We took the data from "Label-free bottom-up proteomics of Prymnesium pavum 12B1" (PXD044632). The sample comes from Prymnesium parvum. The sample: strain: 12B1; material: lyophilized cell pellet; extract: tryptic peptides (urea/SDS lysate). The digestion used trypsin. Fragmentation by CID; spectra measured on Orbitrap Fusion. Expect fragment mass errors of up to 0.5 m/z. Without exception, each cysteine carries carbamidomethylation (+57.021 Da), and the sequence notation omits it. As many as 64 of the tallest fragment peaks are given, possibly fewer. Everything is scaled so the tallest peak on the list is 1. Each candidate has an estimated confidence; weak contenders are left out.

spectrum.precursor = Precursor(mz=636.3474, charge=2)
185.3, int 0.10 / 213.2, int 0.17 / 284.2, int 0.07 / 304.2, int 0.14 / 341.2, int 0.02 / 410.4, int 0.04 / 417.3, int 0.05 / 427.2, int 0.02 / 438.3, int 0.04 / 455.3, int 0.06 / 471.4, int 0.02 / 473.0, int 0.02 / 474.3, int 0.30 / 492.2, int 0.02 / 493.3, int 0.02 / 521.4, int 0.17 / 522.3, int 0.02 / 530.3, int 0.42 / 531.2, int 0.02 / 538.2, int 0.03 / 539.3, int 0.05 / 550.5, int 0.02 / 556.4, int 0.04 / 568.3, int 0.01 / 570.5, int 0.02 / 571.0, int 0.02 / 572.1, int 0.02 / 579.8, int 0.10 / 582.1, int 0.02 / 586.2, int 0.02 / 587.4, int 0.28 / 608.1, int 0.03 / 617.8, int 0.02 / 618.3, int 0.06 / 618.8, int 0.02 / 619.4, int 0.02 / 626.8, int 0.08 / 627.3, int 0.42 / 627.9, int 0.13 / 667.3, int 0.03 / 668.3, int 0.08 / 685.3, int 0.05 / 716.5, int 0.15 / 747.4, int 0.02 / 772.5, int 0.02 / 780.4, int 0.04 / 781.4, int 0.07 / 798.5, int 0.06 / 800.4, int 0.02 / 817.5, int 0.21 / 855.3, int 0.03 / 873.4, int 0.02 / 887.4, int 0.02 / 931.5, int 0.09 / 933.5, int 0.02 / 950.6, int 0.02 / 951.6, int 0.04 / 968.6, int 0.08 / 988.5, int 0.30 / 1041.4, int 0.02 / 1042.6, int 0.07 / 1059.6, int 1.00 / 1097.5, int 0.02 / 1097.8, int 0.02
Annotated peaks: 304.2 [y2], 417.3 [y3], 474.3 [y4], 587.4 [y5], 716.5 [y6], 817.5 [y7], 931.5 [y8], 988.5 [y9], 1059.6 [y10], 530.3 [y10^2], 579.8 [y11^2], 213.2 [b2], 284.2 [b3], 341.2 [b4], 455.3 [b5], 556.4 [b6], 685.3 [b7], 798.5 [b8], 968.6 [b10], 1042.6 [y10-17], 521.4 [y10-18^2], 438.3 [b5-17], 538.2 [b6-18], 539.3 [b6-17], 667.3 [b7-18], 668.3 [b7-17], 780.4 [b8-18], 781.4 [b8-17], 950.6 [b10-18], 951.6 [b10-17], 185.3 [a2], 627.3 [parent-18^2]
Interpretation: LVAGNTELGIER (confidence 99%)
Modifications: none
Formula: C54H94N16O19
Mass error: -6.2 ppm
Share of listed intensity explained: 85%
Backbone bonds with an ion: 10 of 11